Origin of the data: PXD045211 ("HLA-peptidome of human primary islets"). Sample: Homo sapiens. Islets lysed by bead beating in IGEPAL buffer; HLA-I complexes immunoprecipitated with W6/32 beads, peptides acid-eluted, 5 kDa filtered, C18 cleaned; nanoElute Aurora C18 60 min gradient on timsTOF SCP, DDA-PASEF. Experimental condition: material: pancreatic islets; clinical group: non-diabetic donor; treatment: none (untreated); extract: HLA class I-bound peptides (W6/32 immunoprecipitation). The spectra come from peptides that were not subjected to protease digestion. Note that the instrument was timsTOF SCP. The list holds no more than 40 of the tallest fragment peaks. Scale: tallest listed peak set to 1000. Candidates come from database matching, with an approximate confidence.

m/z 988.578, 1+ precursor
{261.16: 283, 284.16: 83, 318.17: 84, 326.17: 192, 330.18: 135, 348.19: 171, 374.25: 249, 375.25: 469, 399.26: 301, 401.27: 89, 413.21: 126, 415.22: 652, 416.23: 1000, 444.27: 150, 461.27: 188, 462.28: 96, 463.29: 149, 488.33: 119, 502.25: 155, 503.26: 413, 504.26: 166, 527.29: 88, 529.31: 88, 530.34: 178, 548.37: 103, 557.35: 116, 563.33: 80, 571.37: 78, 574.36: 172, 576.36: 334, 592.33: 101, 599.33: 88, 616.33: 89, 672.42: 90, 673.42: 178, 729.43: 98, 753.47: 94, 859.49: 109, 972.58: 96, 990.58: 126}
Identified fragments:
b2	261.16
y3	318.17
b3	348.19
y4	415.22
b4	461.27
b4 M+1	462.28
b5	574.36
Candidate sequences: {"FLSILPGEL": 0.80, "FLLLSPVEA": 0.10}
The fragments do not clearly separate these candidates.
Measured neutral mass: 987.571 Da